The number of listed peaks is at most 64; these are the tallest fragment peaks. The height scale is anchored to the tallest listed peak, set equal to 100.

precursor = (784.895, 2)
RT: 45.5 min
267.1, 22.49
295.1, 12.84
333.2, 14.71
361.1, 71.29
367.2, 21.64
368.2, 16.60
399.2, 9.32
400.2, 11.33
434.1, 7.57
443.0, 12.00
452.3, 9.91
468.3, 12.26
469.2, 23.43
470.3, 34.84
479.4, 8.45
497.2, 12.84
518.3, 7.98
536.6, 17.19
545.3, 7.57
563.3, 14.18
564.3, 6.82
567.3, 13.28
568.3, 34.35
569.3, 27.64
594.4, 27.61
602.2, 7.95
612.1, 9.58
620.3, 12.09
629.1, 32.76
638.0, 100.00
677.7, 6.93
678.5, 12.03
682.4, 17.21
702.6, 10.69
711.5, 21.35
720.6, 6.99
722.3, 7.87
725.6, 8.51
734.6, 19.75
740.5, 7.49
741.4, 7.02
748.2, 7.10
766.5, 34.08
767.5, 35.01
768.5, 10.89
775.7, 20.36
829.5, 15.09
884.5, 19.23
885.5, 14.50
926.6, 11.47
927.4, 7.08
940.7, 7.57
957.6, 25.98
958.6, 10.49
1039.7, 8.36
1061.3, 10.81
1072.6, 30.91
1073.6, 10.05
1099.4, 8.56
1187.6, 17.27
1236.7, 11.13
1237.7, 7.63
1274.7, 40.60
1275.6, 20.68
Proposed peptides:
1) FFSN[Deamidated]DQFLVHSVK [0.99]
Modified residues: deamidation on N4
Elemental formula: C74H105N17O21
Matched intensity: 51%
From protein: Uncharacterized protein (Tb11.02.3180, Q385L8)
Order not fixed by the main ion series: S11-K13
Peaks accounted for:
267.1, 22.49 <a2>
295.1, 12.84 <b2>
333.2, 14.71 <y3>
361.1, 71.29 <?>
367.2, 21.64 <?>
368.2, 16.60 <?>
399.2, 9.32 <?>
400.2, 11.33 <?>
434.1, 7.57 <?>
443.0, 12.00 <?>
452.3, 9.91 <y4-H2O>
468.3, 12.26 <?>
469.2, 23.43 <a4>
470.3, 34.84 <y4>
479.4, 8.45 <y8^2+>
497.2, 12.84 <b4>
518.3, 7.98 <?>
536.6, 17.19 <?>
545.3, 7.57 <?>
563.3, 14.18 <?>
564.3, 6.82 <?>
567.3, 13.28 <?>
568.3, 34.35 <?>
569.3, 27.64 <y5>
594.4, 27.61 <y10^2+ or b5-H2O>
602.2, 7.95 <?>
612.1, 9.58 <?>
620.3, 12.09 <?>
629.1, 32.76 <y11-H2O^2+>
638.0, 100.00 <y11^2+>
677.7, 6.93 <?>
678.5, 12.03 <?>
682.4, 17.21 <y6>
702.6, 10.69 <?>
711.5, 21.35 <y12^2+>
720.6, 6.99 <?>
722.3, 7.87 <b6-H2O>
725.6, 8.51 <?>
734.6, 19.75 <?>
740.5, 7.49 <b6>
741.4, 7.02 <?>
748.2, 7.10 <?>
766.5, 34.08 <?>
767.5, 35.01 <?>
768.5, 10.89 <?>
775.7, 20.36 <?>
829.5, 15.09 <y7>
884.5, 19.23 <?>
885.5, 14.50 <?>
926.6, 11.47 <?>
927.4, 7.08 <?>
940.7, 7.57 <?>
957.6, 25.98 <y8>
958.6, 10.49 <y8 isotope>
1039.7, 8.36 <?>
1061.3, 10.81 <?>
1072.6, 30.91 <y9>
1073.6, 10.05 <y9 isotope>
1099.4, 8.56 <b9>
1187.6, 17.27 <y10>
1236.7, 11.13 <b10>
1237.7, 7.63 <b10 isotope>
1274.7, 40.60 <y11>
1275.6, 20.68 <y11 isotope>

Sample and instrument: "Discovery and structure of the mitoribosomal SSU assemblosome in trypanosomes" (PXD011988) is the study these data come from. The sample derives from Trypanosoma brucei brucei TREU927. Recorded for this sample: strain: TREU927; material: affinity-purified mitoribosomal small subunit assembly intermediate. The digest was prepared with trypsin. The measurements were made on LTQ Orbitrap Elite. MS2 resolution: low (0.5 m/z tolerance).